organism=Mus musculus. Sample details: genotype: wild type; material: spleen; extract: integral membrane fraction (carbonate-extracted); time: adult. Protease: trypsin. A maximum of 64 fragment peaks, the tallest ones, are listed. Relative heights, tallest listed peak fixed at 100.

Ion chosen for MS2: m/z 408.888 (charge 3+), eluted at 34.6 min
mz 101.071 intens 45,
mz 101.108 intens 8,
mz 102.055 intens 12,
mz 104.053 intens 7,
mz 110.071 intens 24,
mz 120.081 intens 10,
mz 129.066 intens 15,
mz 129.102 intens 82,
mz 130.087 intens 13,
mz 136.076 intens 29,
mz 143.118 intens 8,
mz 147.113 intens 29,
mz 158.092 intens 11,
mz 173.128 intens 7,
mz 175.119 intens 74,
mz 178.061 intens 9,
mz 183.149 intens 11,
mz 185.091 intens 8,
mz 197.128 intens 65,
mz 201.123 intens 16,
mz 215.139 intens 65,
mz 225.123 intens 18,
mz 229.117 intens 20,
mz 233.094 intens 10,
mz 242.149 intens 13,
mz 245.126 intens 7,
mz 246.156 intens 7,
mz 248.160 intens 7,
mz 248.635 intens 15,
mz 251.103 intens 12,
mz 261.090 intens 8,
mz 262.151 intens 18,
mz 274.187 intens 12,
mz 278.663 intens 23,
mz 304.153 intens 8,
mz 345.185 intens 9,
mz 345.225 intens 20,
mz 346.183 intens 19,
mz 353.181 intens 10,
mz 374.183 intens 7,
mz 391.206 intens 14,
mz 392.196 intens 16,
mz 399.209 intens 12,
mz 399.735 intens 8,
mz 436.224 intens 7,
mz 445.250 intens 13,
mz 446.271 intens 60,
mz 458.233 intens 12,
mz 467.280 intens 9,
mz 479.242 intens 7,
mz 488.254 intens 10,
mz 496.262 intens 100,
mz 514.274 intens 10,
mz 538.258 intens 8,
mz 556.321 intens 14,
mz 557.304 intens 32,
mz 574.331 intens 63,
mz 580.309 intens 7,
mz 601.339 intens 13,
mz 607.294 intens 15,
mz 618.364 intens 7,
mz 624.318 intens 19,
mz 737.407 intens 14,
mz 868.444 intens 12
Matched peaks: 175.119 (y1 +R) | 262.151 (y2 +S) | 399.209 (y3 +H) | 496.262 (y4 +P) | 248.635 (y4^2) | 624.318 (y5 +Q) | 737.407 (y6 +L) | 868.444 (y7 +M) | 488.254 (b4) | 601.339 (b5 +L) | 158.092 (y1-17) | 245.126 (y2-17) | 607.294 (y5-17) | 304.153 (y5-17^2) | 101.108 (a1) | 101.071 (Imm-Q) | 102.055 (Imm-E) | 104.053 (Imm-M) | 110.071 (Imm-H)
Possible identities:
#1 KVEMLQPHSR, high
Bond coverage: 7 of 9
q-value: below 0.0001
Taxon: Mus musculus
Measured neutral mass: 1223.642 Da
Stretches of unproven order: K1-E3